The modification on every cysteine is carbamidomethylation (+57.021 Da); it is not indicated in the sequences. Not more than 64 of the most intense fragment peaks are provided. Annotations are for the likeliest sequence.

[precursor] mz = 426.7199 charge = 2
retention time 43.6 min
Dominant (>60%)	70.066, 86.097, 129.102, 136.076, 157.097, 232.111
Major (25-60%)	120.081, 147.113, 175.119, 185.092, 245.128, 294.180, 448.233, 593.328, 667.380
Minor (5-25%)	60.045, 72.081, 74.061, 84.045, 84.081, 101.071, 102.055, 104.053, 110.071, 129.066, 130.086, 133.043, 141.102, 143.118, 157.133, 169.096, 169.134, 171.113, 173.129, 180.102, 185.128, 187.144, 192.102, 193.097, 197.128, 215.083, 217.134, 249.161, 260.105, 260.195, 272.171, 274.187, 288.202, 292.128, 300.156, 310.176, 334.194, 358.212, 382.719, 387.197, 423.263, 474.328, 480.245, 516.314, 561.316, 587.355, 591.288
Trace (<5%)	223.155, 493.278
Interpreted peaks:
175.119  y1
288.202  y2
448.233  y3
561.316  y4
129.066  b2
292.128  b3
101.071  a2
86.097  immonium L/I
133.043  immonium C(cam)
136.076  immonium Y
Putative IDs:
1) AGYLCLR, 0.75
2) CVLGEFK, 0.10
More than one peptide fits the precursor and some of the fragments.
Observed mass: 851.425 Da

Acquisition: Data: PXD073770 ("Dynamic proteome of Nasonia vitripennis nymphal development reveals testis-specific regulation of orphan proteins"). Sample species: Nasonia vitripennis. The digestion used trypsin. Mass spectrometer used: Q Exactive HF.